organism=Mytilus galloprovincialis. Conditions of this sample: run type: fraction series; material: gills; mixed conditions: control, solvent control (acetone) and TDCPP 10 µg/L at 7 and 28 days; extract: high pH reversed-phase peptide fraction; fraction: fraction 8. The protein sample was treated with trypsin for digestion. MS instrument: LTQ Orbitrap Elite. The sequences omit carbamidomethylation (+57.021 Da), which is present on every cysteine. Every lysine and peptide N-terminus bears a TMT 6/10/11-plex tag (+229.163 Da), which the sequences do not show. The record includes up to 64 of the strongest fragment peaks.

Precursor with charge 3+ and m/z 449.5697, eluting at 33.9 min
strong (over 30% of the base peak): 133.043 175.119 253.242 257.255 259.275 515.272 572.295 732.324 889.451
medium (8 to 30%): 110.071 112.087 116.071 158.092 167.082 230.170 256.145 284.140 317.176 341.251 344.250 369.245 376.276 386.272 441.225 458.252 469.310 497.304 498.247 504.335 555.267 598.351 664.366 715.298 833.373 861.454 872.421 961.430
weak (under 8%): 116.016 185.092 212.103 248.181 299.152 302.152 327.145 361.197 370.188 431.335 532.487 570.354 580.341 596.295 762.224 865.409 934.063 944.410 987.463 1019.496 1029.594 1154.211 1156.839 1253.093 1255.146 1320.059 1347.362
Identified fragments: {"112.09": "imm(R-NH3)", "133.04": "imm(C(cam))", "158.09": "y1-NH3", "175.12": "y1", "212.10": "int. GGP", "230.17": "intact tag", "256.15": "int. PW-CO", "284.14": "int. PW", "361.20": "y2", "386.27": "b1", "441.23": "y3-NH3", "458.25": "y3", "497.30": "b2-NH3", "498.25": "y4-NH3", "515.27": "y4", "555.27": "y5-NH3", "572.30": "y5", "598.35": "b3-NH3", "715.30": "y6-NH3", "732.32": "y6", "833.37": "y7", "861.45": "a6", "872.42": "b6-NH3", "889.45": "b6", "944.41": "y8-NH3", "961.43": "y8"}
Sequence: RQTCGGPWR, probability 0.99
Calculated monoisotopic mass: 1345.6876 Da | Bond coverage: 8 of 8 | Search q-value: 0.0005 | Neutral mass: 1345.687 Da | Residues whose order the peaks leave open: none